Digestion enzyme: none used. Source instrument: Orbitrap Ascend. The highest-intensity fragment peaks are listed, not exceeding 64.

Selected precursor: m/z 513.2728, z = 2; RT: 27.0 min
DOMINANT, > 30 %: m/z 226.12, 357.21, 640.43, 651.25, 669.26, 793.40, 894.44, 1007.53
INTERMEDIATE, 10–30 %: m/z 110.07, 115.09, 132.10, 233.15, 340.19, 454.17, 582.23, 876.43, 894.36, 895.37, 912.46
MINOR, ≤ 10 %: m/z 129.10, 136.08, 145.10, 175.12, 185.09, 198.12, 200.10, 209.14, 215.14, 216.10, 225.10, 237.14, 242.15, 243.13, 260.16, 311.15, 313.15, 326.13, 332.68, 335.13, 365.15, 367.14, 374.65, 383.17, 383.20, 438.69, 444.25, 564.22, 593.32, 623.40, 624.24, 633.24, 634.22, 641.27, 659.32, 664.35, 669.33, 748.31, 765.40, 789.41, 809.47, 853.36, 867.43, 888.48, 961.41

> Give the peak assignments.
y(1) +L 132.10
y(2) +T 233.15
y(7) 789.41
y(8) +V 888.48
b(2) +HV 237.14
b(5) +RAE 593.32
b(6) +A 664.35
b(6)(2+) 332.68
b(7) +E 793.40
b(8) +T 894.44
y(2)-H2O 215.14
b(8)-H2O 876.43
a(2) 209.14
a(7) 765.40
H immonium 110.07

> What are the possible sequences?
HVRAEAETL
Estimated probability: 99%
Likely also present: HSNDQSPQI/2 at m/z 513.24, with b(2) 225.10, y(2) 260.16, y(3) 357.21, y(4) 444.25, b(4) 454.17, b(5) 582.23, b(6) 669.26